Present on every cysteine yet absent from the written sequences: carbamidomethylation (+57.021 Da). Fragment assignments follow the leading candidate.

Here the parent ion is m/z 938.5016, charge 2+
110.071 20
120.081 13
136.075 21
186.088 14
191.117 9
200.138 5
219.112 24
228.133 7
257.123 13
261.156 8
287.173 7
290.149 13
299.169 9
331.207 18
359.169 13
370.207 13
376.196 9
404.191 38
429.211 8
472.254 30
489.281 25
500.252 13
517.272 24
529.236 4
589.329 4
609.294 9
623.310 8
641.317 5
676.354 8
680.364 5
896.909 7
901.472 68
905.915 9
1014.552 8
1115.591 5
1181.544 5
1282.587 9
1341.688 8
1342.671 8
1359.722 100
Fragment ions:
| m/z | ion |
|---|---|
| 261.16 | y2 |
| 589.33 | y5 |
| 676.35 | y6 |
| 901.47 | y8 |
| 1014.55 | y9 |
| 1115.59 | y10 |
| 1359.72 | y12 |
| 680.36 | y12(2+) |
| 219.11 | b2 |
| 290.15 | b3 |
| 404.19 | b4 |
| 517.27 | b5 |
| 500.25 | b5-NH3 |
| 191.12 | a2 |
| 376.20 | a4 |
| 489.28 | a5 |
| 186.09 | int AN |
| 200.14 | int NI-CO |
| 228.13 | int NI |
| 257.12 | int AAN |
| 299.17 | int ANI |
| 370.21 | int AANI |
| 472.25 | int NIPF |
| 120.08 | immonium F |
Candidate sequences:
- FAANIPFTLPQSNTINK (0.99)
PTMs: none
Molecular formula: C86H134N22O25
Intensity explained: 75%
Cleavages seen: 10 of 16
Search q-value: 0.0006
Protein match: EGF-like domain-containing protein (DDB_G0270488, Q55E77)
Protein positions: 242-258
Taxon: Dictyostelium discoideum
Residues the ladder does not order: F1-A2, P6-F7, P10-Q11, N13-I15, N16-K17

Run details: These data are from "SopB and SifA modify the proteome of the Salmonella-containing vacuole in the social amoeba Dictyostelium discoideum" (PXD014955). Species listed for the study: Dictyostelium discoideum and Salmonella enterica subsp. enterica serovar Typhimurium str. 14028S. Sample details: fraction: gel slice 1. Protease for the digest: trypsin. Measured on Q Exactive (HCD).